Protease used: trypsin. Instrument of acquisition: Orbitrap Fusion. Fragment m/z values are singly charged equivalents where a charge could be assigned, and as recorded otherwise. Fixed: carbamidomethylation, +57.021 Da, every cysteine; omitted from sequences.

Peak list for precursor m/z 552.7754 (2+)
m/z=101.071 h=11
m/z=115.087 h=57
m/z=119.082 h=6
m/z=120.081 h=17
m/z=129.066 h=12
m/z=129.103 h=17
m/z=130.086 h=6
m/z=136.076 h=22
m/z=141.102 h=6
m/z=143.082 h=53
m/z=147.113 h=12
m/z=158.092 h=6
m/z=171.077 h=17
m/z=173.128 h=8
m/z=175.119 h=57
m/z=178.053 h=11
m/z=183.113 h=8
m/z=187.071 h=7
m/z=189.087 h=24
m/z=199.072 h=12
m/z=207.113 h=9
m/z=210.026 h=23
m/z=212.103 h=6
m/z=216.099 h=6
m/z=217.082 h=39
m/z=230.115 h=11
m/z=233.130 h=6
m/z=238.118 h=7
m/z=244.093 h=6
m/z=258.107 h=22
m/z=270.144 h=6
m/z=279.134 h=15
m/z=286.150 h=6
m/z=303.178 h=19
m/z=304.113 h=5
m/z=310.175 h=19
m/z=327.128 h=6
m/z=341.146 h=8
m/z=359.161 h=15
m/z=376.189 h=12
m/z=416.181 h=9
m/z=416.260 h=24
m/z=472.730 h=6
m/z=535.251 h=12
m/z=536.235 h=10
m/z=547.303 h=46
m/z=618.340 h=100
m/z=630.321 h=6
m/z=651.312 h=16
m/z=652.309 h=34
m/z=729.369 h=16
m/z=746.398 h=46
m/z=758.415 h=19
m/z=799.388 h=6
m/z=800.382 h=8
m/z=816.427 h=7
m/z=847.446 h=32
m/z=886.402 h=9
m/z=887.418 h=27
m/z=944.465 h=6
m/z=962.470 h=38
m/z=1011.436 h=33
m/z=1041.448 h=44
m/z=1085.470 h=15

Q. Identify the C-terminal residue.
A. It is arginine (R).

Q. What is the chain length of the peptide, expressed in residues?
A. It contains 10 residues.

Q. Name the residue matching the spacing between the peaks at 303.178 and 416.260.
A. The match is leucine or isoleucine (L/I): gap 113.082, residue mass 113.084.

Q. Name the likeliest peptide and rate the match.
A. AADTQAMLQR 0.99

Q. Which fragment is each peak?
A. 618.340 y5, 115.087 a2, 175.119 y1, 143.082 b2, 746.398 y6, 547.303 y4, 217.082 DT internal, 962.470 y8, 847.446 y7, 416.260 y3, 189.087 DT-CO internal, 258.107 b3, 303.178 y2, 729.369 y6-NH3, 199.072 DT-H2O internal, 101.071 imm Q, 230.115 a3, 416.181 ADTQ internal, 341.146 b4-H2O, 187.071 AD internal, 286.150 y2-NH3, 472.730 y8-H2O++, 944.465 y8-H2O, 158.092 y1-NH3

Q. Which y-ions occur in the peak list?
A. y1, y2, y3, y4, y5, y6, y7 and y8.